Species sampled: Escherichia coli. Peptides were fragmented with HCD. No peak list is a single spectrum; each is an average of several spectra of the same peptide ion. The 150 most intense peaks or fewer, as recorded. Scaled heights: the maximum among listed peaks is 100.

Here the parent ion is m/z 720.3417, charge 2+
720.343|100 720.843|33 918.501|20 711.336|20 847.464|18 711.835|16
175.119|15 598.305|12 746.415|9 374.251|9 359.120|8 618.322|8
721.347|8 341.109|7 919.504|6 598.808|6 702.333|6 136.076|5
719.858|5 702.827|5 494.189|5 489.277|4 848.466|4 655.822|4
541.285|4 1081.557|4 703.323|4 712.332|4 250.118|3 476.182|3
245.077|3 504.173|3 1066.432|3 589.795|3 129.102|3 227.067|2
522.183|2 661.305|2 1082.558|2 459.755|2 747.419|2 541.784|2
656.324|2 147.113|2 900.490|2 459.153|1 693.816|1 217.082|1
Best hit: EDNYATKEDAKR
Estimated probability: 99%
Modifications: none | Intensity explained: 91% | Protein's organism: Escherichia coli | Stretches of unproven order: A10-K11
Ions assigned: 175.119 [y1]; 374.251 [y3]; 489.277 [y4]; 618.322 [y5]; 746.415 [y6]; 847.464 [y7]; 918.501 [y8]; 459.755 [y8^2]; 1081.557 [y9]; 541.285 [y9^2]; 598.305 [y10^2]; 655.822 [y11^2]; 245.077 [b2]; 359.120 [b3]; 522.183 [b4]; 1066.432 [b9]; 900.490 [y8-H2O]; 589.795 [y10-NH3^2]; 227.067 [b2-H2O]; 341.109 [b3-H2O]; 504.173 [b4-H2O]; 217.082 [a2]; 494.189 [a4]; 711.336 [parent-H2O^2]; 720.343 [parent^2]; 136.076 [imm(Y)]; 541.784 [y9^2 13C]; 598.808 [y10^2 13C]; 656.324 [y11^2 13C]; 711.835 [parent-H2O^2 13C]; 712.332 [parent-H2O^2 13C2]; 720.843 [parent^2 13C]; 721.347 [parent^2 13C2]; 747.419 [y6 13C]; 848.466 [y7 13C]; 919.504 [y8 13C]; 1082.558 [y9 13C]